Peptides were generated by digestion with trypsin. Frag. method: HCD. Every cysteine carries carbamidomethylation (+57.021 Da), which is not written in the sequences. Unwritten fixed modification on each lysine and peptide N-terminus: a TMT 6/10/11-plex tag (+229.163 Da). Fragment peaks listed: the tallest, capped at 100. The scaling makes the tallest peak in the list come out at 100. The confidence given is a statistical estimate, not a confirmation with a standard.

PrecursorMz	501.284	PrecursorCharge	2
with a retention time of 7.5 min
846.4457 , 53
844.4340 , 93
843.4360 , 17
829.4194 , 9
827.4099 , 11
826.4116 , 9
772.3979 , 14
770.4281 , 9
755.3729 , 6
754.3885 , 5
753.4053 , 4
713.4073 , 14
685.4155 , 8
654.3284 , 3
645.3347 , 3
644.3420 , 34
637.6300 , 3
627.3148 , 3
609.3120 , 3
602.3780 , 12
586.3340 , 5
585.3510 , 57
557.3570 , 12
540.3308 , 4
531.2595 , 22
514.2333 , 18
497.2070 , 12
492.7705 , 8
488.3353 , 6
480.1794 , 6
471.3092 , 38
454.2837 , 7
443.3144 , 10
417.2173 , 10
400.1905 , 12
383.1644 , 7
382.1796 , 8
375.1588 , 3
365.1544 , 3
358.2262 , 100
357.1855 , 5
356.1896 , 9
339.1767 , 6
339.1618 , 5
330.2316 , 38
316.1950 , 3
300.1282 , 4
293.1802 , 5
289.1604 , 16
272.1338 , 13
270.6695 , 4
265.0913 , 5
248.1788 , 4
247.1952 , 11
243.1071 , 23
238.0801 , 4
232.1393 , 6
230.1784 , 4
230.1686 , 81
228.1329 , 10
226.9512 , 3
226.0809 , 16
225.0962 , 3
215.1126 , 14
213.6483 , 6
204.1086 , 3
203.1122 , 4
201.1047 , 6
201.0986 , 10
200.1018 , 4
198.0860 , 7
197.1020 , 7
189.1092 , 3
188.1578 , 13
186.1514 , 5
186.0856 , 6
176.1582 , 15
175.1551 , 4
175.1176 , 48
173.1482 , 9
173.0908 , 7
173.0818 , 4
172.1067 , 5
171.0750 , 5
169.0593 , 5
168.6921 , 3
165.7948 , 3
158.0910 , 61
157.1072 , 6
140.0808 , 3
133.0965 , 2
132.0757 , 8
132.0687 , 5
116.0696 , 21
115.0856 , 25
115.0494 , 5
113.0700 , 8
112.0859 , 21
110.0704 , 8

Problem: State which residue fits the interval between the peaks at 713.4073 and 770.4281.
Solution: Measured gap 57.0208 versus residue mass 57.0215: a match to glycine (G).

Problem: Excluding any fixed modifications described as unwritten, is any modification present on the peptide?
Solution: No, none.

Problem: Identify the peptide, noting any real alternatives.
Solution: QLNQGGR (0.99)

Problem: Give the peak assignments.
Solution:
y1	175.1176
y2	232.1393
y3	289.1604
y4	417.2173
y5	531.2595
y6	644.3420
b1	358.2262
b2	471.3092
b3	585.3510
b4	713.4073
b5	770.4281
y1-H2O	157.1072
y1-NH3	158.0910
y2-NH3	215.1126
y3-NH3	272.1338
y4-NH3	400.1905
y5-NH3	514.2333
y6-NH3	627.3148
b2-NH3	454.2837
b5-NH3	753.4053
a1	330.2316
a2	443.3144
a3	557.3570
a4	685.4155
parent-NH3²⁺	492.7705
internal GG	115.0494
internal QG	186.0856
internal LN	228.1329
internal NQ	243.1071
internal NQG	300.1282
internal LNQ	356.1896
imm. R-NH3	112.0859
whole tag	230.1686

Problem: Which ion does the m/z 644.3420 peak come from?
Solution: The signal at m/z 644.3420 is annotated y6: the last 6 residues (LNQGGR), charge 1+.

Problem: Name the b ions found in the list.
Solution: b1, b2, b3, b4 and b5.